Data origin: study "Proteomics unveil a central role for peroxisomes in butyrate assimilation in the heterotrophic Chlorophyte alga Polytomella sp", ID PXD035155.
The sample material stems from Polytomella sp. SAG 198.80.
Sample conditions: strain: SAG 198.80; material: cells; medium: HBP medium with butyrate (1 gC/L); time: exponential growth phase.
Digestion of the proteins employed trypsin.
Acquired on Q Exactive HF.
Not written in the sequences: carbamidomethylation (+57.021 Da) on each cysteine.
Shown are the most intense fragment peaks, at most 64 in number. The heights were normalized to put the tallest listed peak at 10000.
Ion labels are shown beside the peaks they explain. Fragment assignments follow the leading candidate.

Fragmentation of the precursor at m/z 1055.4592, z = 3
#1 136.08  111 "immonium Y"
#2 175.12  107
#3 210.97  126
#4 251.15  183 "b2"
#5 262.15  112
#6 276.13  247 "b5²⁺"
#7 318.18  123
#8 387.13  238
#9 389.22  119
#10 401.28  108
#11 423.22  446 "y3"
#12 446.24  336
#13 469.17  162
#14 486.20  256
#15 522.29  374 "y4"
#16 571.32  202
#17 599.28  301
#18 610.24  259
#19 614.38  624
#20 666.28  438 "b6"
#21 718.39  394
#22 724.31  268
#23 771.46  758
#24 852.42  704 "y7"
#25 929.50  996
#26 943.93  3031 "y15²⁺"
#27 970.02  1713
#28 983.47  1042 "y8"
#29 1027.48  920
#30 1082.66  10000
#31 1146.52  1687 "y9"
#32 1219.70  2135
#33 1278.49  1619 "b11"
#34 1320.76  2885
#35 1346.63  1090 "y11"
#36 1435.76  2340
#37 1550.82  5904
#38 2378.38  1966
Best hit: IHADNDSM[+15.9949]YNTPPCWSIYMCGLVFEK
P(correct): 90%
Next best: none
Modifications: oxidation on M8
Elemental formula: C139H202N34O43S4
Theoretical neutral mass: 3163.3548 Da
Bond coverage: 10 of 25
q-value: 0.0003
Protein: Phosphoserine aminotransferase (PPAR00522_LOCUS22059, A0A7S0VRF6)
Protein positions: 258-283
Observed mass: 3163.356 Da